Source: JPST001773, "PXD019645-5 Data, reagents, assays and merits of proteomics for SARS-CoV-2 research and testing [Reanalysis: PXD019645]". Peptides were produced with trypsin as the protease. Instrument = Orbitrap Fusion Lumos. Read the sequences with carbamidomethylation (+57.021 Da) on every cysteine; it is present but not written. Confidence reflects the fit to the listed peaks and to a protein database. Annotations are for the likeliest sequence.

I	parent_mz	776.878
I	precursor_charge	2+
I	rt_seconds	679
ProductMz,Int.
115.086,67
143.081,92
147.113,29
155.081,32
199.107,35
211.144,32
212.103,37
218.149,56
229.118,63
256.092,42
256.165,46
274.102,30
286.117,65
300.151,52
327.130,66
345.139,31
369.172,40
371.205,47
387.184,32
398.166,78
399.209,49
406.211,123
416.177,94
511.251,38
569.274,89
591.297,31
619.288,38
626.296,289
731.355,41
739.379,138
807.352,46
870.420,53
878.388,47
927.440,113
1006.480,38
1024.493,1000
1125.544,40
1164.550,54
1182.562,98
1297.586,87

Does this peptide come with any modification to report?
No modifications to list.

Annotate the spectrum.
a2: 115.086
b2: 143.081
y1: 147.113
internal PG: 155.081
internal TP: 199.107
y2: 218.149
internal LD: 229.118
internal DGT-18: 256.092
b3: 256.165
internal DGT: 274.102
internal LDGT: 387.184
y4: 406.211
b6-18: 511.251
y5: 569.274
internal PGMIGY: 619.288
y6: 626.296
y7: 739.379
y8: 870.420
y9: 927.440
y10: 1024.493
y11: 1125.544
y12-18: 1164.550
y12: 1182.562
y13: 1297.586

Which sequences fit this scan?
AALDGTPGMIGYGMAK (99%)

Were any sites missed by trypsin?
Count: 0.

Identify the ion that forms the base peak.
Peak at m/z 1024.493, assigned y10: the last 10 residues (PGMIGYGMAK), charge 1+.

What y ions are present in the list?
y1, y2, y4, y5, y6, y7, y8, y9, y10, y11, y12 and y13.

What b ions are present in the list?
b2 and b3.